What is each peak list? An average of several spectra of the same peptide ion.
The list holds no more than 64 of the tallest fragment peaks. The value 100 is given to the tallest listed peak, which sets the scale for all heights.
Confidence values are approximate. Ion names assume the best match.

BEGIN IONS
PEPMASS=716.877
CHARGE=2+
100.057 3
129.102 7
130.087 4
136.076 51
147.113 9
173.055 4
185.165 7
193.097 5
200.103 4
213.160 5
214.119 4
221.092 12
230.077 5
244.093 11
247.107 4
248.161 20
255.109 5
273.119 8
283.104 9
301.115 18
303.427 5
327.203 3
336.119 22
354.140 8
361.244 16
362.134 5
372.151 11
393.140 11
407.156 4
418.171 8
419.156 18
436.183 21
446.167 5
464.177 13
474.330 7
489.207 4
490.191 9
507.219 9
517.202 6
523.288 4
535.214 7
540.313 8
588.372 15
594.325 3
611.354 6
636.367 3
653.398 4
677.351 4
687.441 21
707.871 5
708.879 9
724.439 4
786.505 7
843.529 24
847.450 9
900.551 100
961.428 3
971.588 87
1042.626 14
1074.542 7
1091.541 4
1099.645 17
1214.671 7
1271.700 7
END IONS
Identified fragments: {"y1": 147.113, "y2": 248.161, "y6": 677.351, "y8": 847.450, "y1-H2O": 129.102, "y1-NH3": 130.087, "p-H2O++": 707.871}
Sequences that fit: {"QMVNLGISDINTK": 0.90}
Mods: none | Order not fixed by the main ion series: Q1-L5, G6-I7, S8-N11

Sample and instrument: Sample origin: Escherichia coli. Fragmentation method: HCD.